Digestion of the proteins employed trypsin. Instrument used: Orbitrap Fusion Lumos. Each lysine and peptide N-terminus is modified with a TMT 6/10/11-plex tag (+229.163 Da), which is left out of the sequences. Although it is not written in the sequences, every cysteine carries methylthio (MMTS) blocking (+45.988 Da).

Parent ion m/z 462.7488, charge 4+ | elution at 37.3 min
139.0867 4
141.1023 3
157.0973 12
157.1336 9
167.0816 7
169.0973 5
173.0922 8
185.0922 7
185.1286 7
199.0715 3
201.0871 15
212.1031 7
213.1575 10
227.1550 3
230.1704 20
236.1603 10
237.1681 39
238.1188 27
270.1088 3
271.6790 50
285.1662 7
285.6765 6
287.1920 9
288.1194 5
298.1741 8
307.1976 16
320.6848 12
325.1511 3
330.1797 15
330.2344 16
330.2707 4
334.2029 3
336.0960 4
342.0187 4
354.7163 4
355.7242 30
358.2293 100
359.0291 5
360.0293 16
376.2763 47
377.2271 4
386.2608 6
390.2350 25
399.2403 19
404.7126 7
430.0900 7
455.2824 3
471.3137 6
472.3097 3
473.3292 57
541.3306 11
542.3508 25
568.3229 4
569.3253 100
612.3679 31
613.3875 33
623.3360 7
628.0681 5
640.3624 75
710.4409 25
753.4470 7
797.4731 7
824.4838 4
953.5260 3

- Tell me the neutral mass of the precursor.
  Taking the proton mass 1.00728 off the m/z and then multiplying by 4 gives 1846.966 Da.

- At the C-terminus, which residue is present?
  K (lysine).

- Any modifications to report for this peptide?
  Yes, list phosphorylation on S12.

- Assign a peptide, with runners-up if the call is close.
  GAPNALAESPAS(ph)PK (prob. 0.99)

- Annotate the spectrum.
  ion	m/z
b2	358.2293
b4	569.3253
b5	640.3624
y2	473.3292
y3-H3PO4²⁺	271.6790
y1	376.2763
y2²⁺	237.1681
y4-H3PO4	613.3875
a5	612.3679
y5-H3PO4²⁺	355.7242
y5-H3PO4	710.4409
y3-H3PO4	542.3508
tag ion	230.1704
y6-H3PO4²⁺	399.2403
y4-H3PO4²⁺	307.1976
a2	330.2344
int(AE)	201.0871
int(SP-CO)	157.0973
a4	541.3306
int(AL-CO)	157.1336
b1	287.1920
int(AE-CO)	173.0922
b6	753.4470
int(AL)	185.1286
int(SP)	185.0922
int(PN)	212.1031
y6-H3PO4	797.4731
b5-NH3	623.3360
y5²⁺	404.7126
int(SP-H2O)	167.0816
int(AES)	288.1194
int(AP)	169.0973
b7	824.4838
int(PAS(ph))	336.0960
int(AES-H2O)	270.1088
b8	953.5260
int(AP-CO)	141.1023
b3	455.2824

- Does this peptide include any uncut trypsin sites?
  None.

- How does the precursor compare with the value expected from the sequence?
  The m/z should be 462.7472 in theory, so the error is +3.5 ppm.

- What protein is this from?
  Nascent polypeptide-associated complex subunit alpha, muscle-specific form (Naca, P70670), residues 1274 to 1287.